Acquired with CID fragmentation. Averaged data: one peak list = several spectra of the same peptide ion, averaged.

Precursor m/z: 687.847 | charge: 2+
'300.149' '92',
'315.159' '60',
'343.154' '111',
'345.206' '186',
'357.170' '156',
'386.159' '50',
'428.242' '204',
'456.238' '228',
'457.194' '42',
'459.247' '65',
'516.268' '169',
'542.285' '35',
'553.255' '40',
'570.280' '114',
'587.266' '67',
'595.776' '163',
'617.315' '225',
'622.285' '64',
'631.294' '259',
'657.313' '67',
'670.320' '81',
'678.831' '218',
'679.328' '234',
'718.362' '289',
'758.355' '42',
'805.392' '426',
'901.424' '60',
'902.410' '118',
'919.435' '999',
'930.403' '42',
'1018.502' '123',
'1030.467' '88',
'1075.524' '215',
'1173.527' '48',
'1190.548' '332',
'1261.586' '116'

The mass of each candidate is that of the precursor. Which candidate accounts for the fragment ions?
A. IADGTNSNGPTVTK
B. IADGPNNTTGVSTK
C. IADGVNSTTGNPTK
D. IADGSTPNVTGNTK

C - IADGVNSTTGNPTK. How many b and y ions match? 9 for A, 8 for B, 20 for C and 8 for D.

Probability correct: 99%
What each peak is: 300.149 -> b(3), 343.154 -> int. ADGV, 345.206 -> y(3), 357.170 -> b(4), 386.159 -> int. DGVN, 428.242 -> a(5), 456.238 -> b(5), 459.247 -> y(4), 516.268 -> y(5), 542.285 -> a(6), 553.255 -> b(6)-17, 570.280 -> b(6), 587.266 -> y(12)-17^2, 595.776 -> y(12)^2, 617.315 -> y(6), 622.285 -> y(13)-18^2, 631.294 -> y(13)^2, 657.313 -> b(7), 678.831 -> prec-18^2, 679.328 -> prec-17^2, 718.362 -> y(7), 758.355 -> b(8), 805.392 -> y(8), 901.424 -> y(9)-18, 902.410 -> y(9)-17, 919.435 -> y(9), 1018.502 -> y(10), 1030.467 -> b(11), 1075.524 -> y(11), 1173.527 -> y(12)-17, 1190.548 -> y(12), 1261.586 -> y(13)